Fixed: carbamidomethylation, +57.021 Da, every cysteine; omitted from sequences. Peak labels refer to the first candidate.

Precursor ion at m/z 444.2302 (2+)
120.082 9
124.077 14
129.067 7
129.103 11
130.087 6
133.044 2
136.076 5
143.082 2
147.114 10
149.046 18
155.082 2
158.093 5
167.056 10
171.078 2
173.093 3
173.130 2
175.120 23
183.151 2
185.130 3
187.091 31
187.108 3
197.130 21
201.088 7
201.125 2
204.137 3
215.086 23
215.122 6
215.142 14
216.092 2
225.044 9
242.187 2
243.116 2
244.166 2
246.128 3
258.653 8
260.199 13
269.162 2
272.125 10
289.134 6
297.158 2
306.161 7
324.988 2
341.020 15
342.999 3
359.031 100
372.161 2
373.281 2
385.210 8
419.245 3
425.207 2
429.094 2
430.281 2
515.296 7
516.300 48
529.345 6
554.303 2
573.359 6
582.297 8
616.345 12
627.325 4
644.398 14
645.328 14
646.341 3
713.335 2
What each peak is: 158.09: y1-NH3+, 175.12: y1+, 197.13: b2-CH4SO+, 243.12: b2-H2O+, 258.65: y4++, 289.13: y2-NH3+, 306.16: y2+, 372.16: b3+, 419.25: y3+, 516.30: y4+, 554.30: a5+, 582.30: b5+, 627.33: y5+, 713.34: b6+
Peptide candidates: {"M(+15.99)LE(-18.01)PIMR": 0.85, "anything else": 0.15}
Matched intensity: 25% | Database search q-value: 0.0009 | Observed mass: 886.446 Da | Residues the ladder does not order: M1-L2

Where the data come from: Sample source (organism): Arabidopsis thaliana. Recorded for this sample: strain: Col-0; genotype: wild type; material: seedlings (cotyledons); treatment: lincomycin; time: 6 days after sowing; extract: soluble protein fraction. Protease for the digest: trypsin. MS/MS acquired on Q Exactive.